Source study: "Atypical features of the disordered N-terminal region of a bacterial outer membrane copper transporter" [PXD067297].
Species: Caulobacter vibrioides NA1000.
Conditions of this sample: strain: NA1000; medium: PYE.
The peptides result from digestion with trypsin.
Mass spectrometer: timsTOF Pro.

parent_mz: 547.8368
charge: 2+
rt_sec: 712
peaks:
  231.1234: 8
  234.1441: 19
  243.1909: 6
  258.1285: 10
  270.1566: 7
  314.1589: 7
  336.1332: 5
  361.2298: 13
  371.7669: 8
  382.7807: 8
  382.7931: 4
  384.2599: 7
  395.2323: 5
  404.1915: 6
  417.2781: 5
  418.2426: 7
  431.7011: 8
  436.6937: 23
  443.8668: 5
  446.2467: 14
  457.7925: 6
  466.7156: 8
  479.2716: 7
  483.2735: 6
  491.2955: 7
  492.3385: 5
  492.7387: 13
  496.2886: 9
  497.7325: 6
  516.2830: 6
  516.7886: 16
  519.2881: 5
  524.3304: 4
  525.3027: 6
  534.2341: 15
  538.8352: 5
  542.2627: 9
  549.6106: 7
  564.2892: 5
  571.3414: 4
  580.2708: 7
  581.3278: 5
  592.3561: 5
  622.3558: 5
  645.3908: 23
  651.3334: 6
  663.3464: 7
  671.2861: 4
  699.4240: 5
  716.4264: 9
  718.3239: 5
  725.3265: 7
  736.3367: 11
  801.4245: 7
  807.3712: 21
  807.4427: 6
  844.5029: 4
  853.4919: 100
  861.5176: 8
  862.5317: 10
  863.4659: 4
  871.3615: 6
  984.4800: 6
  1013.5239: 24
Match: LKHAGQLISK (99%)
Calculated mass: 1093.6608 Da; Share of listed intensity explained: 32%; Bonds covered: 5 of 9; Protein match: Low-specificity L-threonine aldolase (CCNA_03190, A0A0H3CBP0); Taxon: Caulobacter vibrioides; Precursor neutral mass: 1093.659 Da
Assignments:
234.14  y2
645.39  y6
716.43  y7
853.49  y8
491.30  y9^2
861.52  b8
571.34  y5-NH3
418.24  y8-H2O^2
361.23  b3-H2O
844.50  b8-NH3
538.84  parent-H2O^2